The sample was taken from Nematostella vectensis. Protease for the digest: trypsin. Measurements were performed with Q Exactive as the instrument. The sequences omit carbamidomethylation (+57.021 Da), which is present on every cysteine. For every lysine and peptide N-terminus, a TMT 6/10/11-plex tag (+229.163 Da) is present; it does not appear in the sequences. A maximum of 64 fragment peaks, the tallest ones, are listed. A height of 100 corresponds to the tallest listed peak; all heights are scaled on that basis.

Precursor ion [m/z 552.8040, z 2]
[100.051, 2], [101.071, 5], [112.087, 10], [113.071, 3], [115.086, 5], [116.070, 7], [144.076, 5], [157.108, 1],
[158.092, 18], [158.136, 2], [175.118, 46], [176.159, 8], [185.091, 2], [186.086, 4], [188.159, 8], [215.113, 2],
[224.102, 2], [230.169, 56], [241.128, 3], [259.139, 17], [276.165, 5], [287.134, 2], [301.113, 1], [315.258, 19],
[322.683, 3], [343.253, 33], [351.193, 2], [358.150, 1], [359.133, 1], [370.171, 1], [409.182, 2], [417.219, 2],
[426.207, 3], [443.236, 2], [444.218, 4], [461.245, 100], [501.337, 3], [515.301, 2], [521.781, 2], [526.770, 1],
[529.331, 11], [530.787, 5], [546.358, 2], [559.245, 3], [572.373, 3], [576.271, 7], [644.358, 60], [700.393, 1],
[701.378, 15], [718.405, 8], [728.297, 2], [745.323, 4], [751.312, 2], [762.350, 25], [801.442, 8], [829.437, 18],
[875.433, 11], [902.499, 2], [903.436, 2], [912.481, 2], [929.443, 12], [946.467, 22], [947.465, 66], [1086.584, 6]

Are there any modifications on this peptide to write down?
None to report.

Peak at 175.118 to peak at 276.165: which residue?
Subtraction gives 101.047, which matches the residue mass of threonine (T) (101.048).

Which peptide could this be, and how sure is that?
LWDGQTR - 0.99

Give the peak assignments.
175.118: y1
276.165: y2
461.245: y4
576.271: y5
762.350: y6
343.253: b1
529.331: b2
644.358: b3
701.378: b4
829.437: b5
157.108: y1-H2O
158.092: y1-NH3
259.139: y2-NH3
443.236: y4-H2O
444.218: y4-NH3
559.245: y5-NH3
745.323: y6-NH3
912.481: b6-H2O
315.258: a1
501.337: a2
801.442: a5
186.086: internal GQ
287.134: internal GQT
301.113: internal DGQ
359.133: internal WDG
101.071: imm(Q)
112.087: imm(R-NH3)
230.169: whole tag

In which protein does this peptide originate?
Laminin subunit gamma-1 (NEMVEDRAFT_v1g119462, A7SIF3), residues 278 to 284.